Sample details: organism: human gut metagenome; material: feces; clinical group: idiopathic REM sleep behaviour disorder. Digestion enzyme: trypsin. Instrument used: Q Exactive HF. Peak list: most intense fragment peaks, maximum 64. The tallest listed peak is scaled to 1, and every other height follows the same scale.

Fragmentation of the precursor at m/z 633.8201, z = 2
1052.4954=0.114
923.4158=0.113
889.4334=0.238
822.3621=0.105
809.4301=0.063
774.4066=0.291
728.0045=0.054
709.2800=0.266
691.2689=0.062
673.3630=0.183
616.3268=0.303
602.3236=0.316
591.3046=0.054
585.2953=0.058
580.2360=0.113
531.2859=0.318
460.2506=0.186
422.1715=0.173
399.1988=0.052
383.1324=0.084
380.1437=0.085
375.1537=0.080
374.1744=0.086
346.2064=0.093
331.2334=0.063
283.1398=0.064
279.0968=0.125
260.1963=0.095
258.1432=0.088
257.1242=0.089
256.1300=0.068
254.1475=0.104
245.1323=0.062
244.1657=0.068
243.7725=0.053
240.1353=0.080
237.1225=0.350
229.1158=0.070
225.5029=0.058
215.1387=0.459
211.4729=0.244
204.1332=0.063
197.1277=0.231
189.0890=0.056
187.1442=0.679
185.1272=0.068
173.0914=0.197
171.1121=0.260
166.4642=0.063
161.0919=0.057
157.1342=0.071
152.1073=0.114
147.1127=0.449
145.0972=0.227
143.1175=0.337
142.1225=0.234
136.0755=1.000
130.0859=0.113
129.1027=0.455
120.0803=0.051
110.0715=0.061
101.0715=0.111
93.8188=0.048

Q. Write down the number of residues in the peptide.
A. The peptide has 12 residues.

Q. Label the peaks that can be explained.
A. 147.1127 y1, 346.2064 y3, 460.2506 y4, 531.2859 y5, 602.3236 y6, 673.3630 y7, 774.4066 y8, 889.4334 y9, 1052.4954 y10, 215.1387 b2, 129.1027 y1-H2O, 130.0859 y1-NH3, 258.1432 y2-NH3, 585.2953 y6-NH3, 197.1277 b2-H2O, 187.1442 a2, 145.0972 int TA-CO, 173.0914 int TA, 257.1242 int AAN, 279.0968 int YD, 380.1437 int TYD, 101.0715 imm. Q, 136.0755 imm. Y

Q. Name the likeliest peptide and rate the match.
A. LTYDTAAANAQK (prob. 99%)

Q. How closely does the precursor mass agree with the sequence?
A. Calculation gives m/z 633.8199, hence an error of +0.4 ppm.

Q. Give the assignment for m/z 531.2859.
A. Peak m/z 531.2859 -> y5: the last 5 residues (ANAQK), charge 1+.